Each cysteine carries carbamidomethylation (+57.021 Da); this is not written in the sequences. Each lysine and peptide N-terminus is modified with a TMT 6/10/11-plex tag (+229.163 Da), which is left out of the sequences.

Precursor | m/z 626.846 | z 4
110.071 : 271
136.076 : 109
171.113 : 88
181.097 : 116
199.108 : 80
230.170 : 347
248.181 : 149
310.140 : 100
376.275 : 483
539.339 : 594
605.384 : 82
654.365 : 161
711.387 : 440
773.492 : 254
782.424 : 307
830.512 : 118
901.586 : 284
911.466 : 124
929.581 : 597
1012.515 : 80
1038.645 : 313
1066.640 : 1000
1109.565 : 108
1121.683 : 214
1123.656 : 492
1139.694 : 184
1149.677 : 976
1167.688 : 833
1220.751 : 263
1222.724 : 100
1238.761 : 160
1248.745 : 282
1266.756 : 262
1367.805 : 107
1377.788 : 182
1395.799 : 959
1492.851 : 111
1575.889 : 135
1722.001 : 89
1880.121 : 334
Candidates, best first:
* KADGVHTVEPTEAGDYK (very strong, 99%)
Calculated mass: 2503.3527 Da
Matched intensity: 85%
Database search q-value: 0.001
Protein: Transmembrane emp24 domain-containing protein 1 (TMED1, Q13445)
Residues: 88-104
Observed mass: 2503.355 Da
Stretches of unproven order: K1-D3
Marked peaks:
1066.640	b6+
1149.677	b7-H2O+
1395.799	b9+
1167.688	b7+
929.581	b5+
539.339	y2+
376.275	y1+
711.387	y4+
230.170	whole tag
1038.645	a6+
782.424	y5+
901.586	a5+
1248.745	b8-H2O+
110.071	imm. H
1266.756	b8+
773.492	b3+
1139.694	a7+
1377.788	b9-H2O+
654.365	y3+
1238.761	a8+
1575.889	b11-H2O+
911.466	y6+
830.512	b4+
181.097	internal PT-H2O
1492.851	b10+
136.076	imm. Y
1109.565	y8+
1367.805	a9+
171.113	internal PT-CO
1012.515	y7+
199.108	internal PT

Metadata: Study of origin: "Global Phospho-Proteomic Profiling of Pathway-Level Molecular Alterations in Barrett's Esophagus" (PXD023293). The sample was obtained from Homo sapiens. Experimental condition: material: esophageal biopsy; multiplexed: Barrett's esophagus, paired adjacent normal and non-Barrett's control biopsies. Digested with trypsin. MS/MS acquired on Q Exactive HF-X. Where isotope peaks gave a fragment's charge, it was converted to its singly charged m/z.